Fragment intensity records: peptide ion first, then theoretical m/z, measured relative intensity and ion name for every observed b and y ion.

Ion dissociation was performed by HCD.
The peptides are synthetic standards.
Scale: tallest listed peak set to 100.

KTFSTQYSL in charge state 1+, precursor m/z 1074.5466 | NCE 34
    mz=132.102 int=2 [y_1]
    mz=219.134 int=23 [y_2]
    mz=230.150 int=29 [b_2]
    mz=377.218 int=40 [b_3]
    mz=382.197 int=27 [y_3]
    mz=464.250 int=30 [b_4]
    mz=510.256 int=19 [y_4]
    mz=565.298 int=62 [b_5]
    mz=611.304 int=8 [y_5]
    mz=693.357 int=100 [b_6]
    mz=698.336 int=5 [y_6]
    mz=845.404 int=11 [y_7]
    mz=856.420 int=95 [b_7]
    mz=943.452 int=44 [b_8]
    mz=946.452 int=4 [y_8]

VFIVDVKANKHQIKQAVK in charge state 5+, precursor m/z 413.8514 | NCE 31
    mz=147.113 int=78 [y_1]
    mz=246.181 int=19 [y_2]
    mz=247.144 int=38 [b_2]
    mz=317.218 int=18 [y_3]
    mz=317.863 int=2 [y_8+++]
    mz=360.228 int=8 [b_3]
    mz=372.225 int=9 [b_10+++]
    mz=398.575 int=4 [y_10+++]
    mz=401.247 int=2 [b_7++]
    mz=407.761 int=5 [y_7++]
    mz=422.254 int=9 [y_11+++]
    mz=445.277 int=16 [y_4]
    mz=464.953 int=34 [y_12+++]
    mz=476.290 int=29 [y_8++]
    mz=497.975 int=70 [y_13+++]
    mz=536.318 int=64 [y_14+++]
    mz=569.341 int=100 [y_15+++]
    mz=573.372 int=18 [y_5]
    mz=597.359 int=13 [y_10++]
    mz=607.035 int=13 [y_16+++]
    mz=632.878 int=68 [y_11++]
    mz=696.925 int=56 [y_12++]
    mz=746.460 int=19 [y_13++]
    mz=803.973 int=25 [y_14++]
    mz=814.515 int=14 [y_7]
    mz=853.507 int=5 [y_15++]
    mz=951.573 int=9 [y_8]

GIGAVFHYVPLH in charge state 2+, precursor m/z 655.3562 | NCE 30
    mz=156.077 int=100 [y_1]
    mz=171.113 int=8 [b_2]
    mz=228.134 int=17 [b_3]
    mz=269.161 int=8 [y_2]
    mz=299.171 int=16 [b_4]
    mz=366.214 int=62 [y_3]
    mz=383.206 int=6 [y_6++]
    mz=398.240 int=5 [b_5]
    mz=456.740 int=9 [y_7++]
    mz=465.282 int=10 [y_4]
    mz=506.274 int=6 [y_8++]
    mz=521.279 int=2 [b_10++]
    mz=541.793 int=3 [y_9++]
    mz=545.308 int=1 [b_6]
    mz=570.303 int=18 [y_10++]
    mz=626.846 int=6 [y_11++]
    mz=628.345 int=10 [y_5]
    mz=682.367 int=10 [b_7]
    mz=765.404 int=13 [y_6]
    mz=845.430 int=15 [b_8]
    mz=912.473 int=16 [y_7]
    mz=944.499 int=31 [b_9]
    mz=1011.541 int=6 [y_8]
    mz=1041.552 int=4 [b_10]
    mz=1082.578 int=2 [y_9]
    mz=1139.600 int=9 [y_10]
    mz=1154.636 int=20 [b_11]

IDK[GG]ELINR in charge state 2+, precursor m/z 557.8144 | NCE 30
    mz=175.119 int=25 [y_1]
    mz=229.118 int=23 [b_2]
    mz=289.162 int=35 [y_2]
    mz=402.246 int=51 [y_3]
    mz=443.759 int=75 [y_6++]
    mz=471.256 int=21 [b_3]
    mz=501.272 int=53 [y_7++]
    mz=515.330 int=61 [y_4]
    mz=600.299 int=17 [b_4]
    mz=644.373 int=100 [y_5]
    mz=713.383 int=17 [b_5]
    mz=886.510 int=44 [y_6]
    mz=1001.537 int=87 [y_7]

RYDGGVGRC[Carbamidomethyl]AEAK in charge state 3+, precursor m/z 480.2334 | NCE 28
    mz=147.113 int=16 [y_1]
    mz=218.150 int=34 [y_2]
    mz=320.172 int=2 [b_2]
    mz=431.220 int=3 [b_8++]
    mz=435.199 int=23 [b_3]
    mz=474.240 int=5 [y_9++]
    mz=502.751 int=16 [y_10++]
    mz=511.235 int=2 [b_9++]
    mz=546.754 int=10 [b_10++]
    mz=549.242 int=8 [b_5]
    mz=560.264 int=2 [y_11++]
    mz=611.275 int=100 [b_11++]
    mz=641.796 int=2 [y_12++]
    mz=646.794 int=37 [b_12++]
    mz=648.310 int=2 [b_6]

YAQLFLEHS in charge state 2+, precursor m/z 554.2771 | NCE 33
    mz=235.108 int=48 [b_2]
    mz=243.109 int=100 [y_2]
    mz=363.166 int=36 [b_3]
    mz=372.151 int=40 [y_3]
    mz=485.235 int=37 [y_4]
    mz=632.304 int=60 [y_5]
    mz=745.388 int=46 [y_6]
    mz=873.446 int=21 [y_7]
    mz=944.484 int=21 [y_8]

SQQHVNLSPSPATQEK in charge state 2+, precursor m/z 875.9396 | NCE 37
    mz=147.113 int=19 [y_1]
    mz=216.098 int=30 [b_2]
    mz=276.155 int=15 [y_2]
    mz=344.156 int=26 [b_3]
    mz=404.214 int=8 [y_3]
    mz=481.215 int=100 [b_4]
    mz=505.262 int=55 [y_4]
    mz=576.299 int=10 [y_5]
    mz=580.284 int=59 [b_5]
    mz=673.352 int=96 [y_6]
    mz=694.327 int=41 [b_6]
    mz=760.384 int=11 [y_7]
    mz=807.411 int=28 [b_7]
    mz=857.436 int=56 [y_8]
    mz=894.443 int=20 [b_8]
    mz=944.468 int=35 [y_9]
    mz=1057.552 int=10 [y_10]
    mz=1171.595 int=25 [y_11]
    mz=1270.664 int=13 [y_12]

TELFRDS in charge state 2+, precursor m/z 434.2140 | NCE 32
    mz=231.098 int=29 [b_2]
    mz=319.169 int=1 [y_5++]
    mz=377.178 int=9 [y_3]
    mz=524.246 int=42 [y_4]
    mz=637.330 int=100 [y_5]
    mz=766.373 int=20 [y_6]

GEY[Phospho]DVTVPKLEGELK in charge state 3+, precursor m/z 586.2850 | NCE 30
    mz=147.113 int=24 [y_1]
    mz=187.071 int=18 [b_2]
    mz=260.197 int=37 [y_2]
    mz=408.745 int=5 [y_7++]
    mz=430.101 int=14 [b_3]
    mz=446.261 int=4 [y_4]
    mz=457.271 int=100 [y_8++]
    mz=506.806 int=15 [y_9++]
    mz=545.128 int=19 [b_4]
    mz=557.329 int=4 [y_10++]
    mz=575.304 int=15 [y_5]
    mz=606.864 int=12 [y_11++]
    mz=644.196 int=14 [b_5]
    mz=664.377 int=5 [y_12++]
    mz=688.388 int=44 [y_6]
    mz=745.244 int=14 [b_6]
    mz=785.892 int=32 [y_13++]
    mz=816.483 int=12 [y_7]
    mz=913.535 int=98 [y_8]
    mz=1012.604 int=5 [y_9]
    mz=1113.651 int=4 [y_10]

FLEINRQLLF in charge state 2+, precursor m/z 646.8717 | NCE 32
    mz=166.086 int=75 [y_1]
    mz=261.160 int=60 [b_2]
    mz=279.170 int=22 [y_2]
    mz=390.202 int=19 [b_3]
    mz=451.248 int=17 [b_7++]
    mz=507.790 int=11 [b_8++]
    mz=773.430 int=17 [b_6]
    mz=790.457 int=39 [y_6]
    mz=901.489 int=42 [b_7]
    mz=903.541 int=48 [y_7]
    mz=1014.573 int=80 [b_8]
    mz=1032.584 int=100 [y_8]
    mz=1127.657 int=14 [b_9]
    mz=1145.668 int=12 [y_9]

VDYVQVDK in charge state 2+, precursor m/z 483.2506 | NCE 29
    mz=147.113 int=31 [y_1]
    mz=215.103 int=36 [b_2]
    mz=262.140 int=15 [y_2]
    mz=361.208 int=22 [y_3]
    mz=376.203 int=3 [y_6++]
    mz=378.166 int=18 [b_3]
    mz=489.267 int=35 [y_4]
    mz=588.335 int=37 [y_5]
    mz=605.293 int=9 [b_5]
    mz=751.398 int=95 [y_6]
    mz=866.425 int=100 [y_7]

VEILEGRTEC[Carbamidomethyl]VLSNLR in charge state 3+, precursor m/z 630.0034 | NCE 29
    mz=175.119 int=5 [y_1]
    mz=229.118 int=53 [b_2]
    mz=288.203 int=2 [y_2]
    mz=342.202 int=13 [b_3]
    mz=455.286 int=2 [b_4]
    mz=489.278 int=7 [y_4]
    mz=584.329 int=3 [b_5]
    mz=594.290 int=1 [b_10++]
    mz=602.362 int=11 [y_5]
    mz=624.330 int=4 [y_10++]
    mz=652.841 int=32 [y_11++]
    mz=701.430 int=3 [y_6]
    mz=717.362 int=60 [y_12++]
    mz=773.904 int=80 [y_13++]
    mz=830.446 int=100 [y_14++]
    mz=861.461 int=4 [y_7]
    mz=894.967 int=25 [y_15++]
    mz=898.499 int=2 [b_8]
    mz=990.504 int=2 [y_8]
    mz=1027.542 int=2 [b_9]
    mz=1091.551 int=1 [y_9]
    mz=1187.573 int=2 [b_10]

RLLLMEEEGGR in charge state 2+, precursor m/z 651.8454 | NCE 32
    mz=175.119 int=41 [y_1]
    mz=232.140 int=3 [y_2]
    mz=270.192 int=8 [b_2]
    mz=289.162 int=100 [y_3]
    mz=383.277 int=12 [b_3]
    mz=418.204 int=62 [y_4]
    mz=496.361 int=22 [b_4]
    mz=547.247 int=37 [y_5]
    mz=627.401 int=29 [b_5]
    mz=676.290 int=16 [y_6]
    mz=756.444 int=47 [b_6]
    mz=807.330 int=28 [y_7]
    mz=885.486 int=61 [b_7]
    mz=920.414 int=31 [y_8]
    mz=1014.529 int=67 [b_8]
    mz=1033.498 int=43 [y_9]
    mz=1071.550 int=18 [b_9]
    mz=1128.572 int=27 [b_10]
    mz=1146.582 int=70 [y_10]